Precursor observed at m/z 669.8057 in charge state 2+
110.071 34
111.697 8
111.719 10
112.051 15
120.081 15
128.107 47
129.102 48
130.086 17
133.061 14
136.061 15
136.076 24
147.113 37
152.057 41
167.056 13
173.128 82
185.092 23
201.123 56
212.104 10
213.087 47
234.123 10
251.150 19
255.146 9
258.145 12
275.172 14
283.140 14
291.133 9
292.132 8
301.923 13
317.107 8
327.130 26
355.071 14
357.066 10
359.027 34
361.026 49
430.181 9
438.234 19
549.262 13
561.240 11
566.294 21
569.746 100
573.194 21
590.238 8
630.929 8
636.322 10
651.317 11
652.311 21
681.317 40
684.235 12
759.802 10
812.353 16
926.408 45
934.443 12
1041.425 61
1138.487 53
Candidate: VTPDNMDQYQK
Probability: 0.99
Molecular formula: C56H87N15O21S
Calculated monoisotopic mass: 1337.5922 Da
Precursor error: +3.5 ppm
Matched intensity: 61%
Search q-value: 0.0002
From protein: histone deacetylase (BJF96_g757, A0A2J8FKM0)
Organism: Verticillium dahliae
Observed mass: 1337.597 Da
Residues whose order the peaks leave open: V1-T2
Peaks accounted for: 129.102 = y1-H2O; 130.086 = y1-NH3; 136.076 = imm. Y; 147.113 = y1; 173.128 = a2; 185.092 = int(PD-CO); 201.123 = b2; 213.087 = int(PD); 258.145 = y2-NH3; 275.172 = y2; 292.132 = int(QY); 327.130 = int(PDN); 438.234 = y3; 549.262 = y4-NH3; 561.240 = y9-NH3^2+; 566.294 = y4; 569.746 = y9^2+; 573.194 = int(PDNMD); 681.317 = y5; 812.353 = y6; 926.408 = y7; 1041.425 = y8; 1138.487 = y9

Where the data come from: Proteins were subjected to digestion with trypsin. Spectra were recorded on Q Exactive using HCD fragmentation.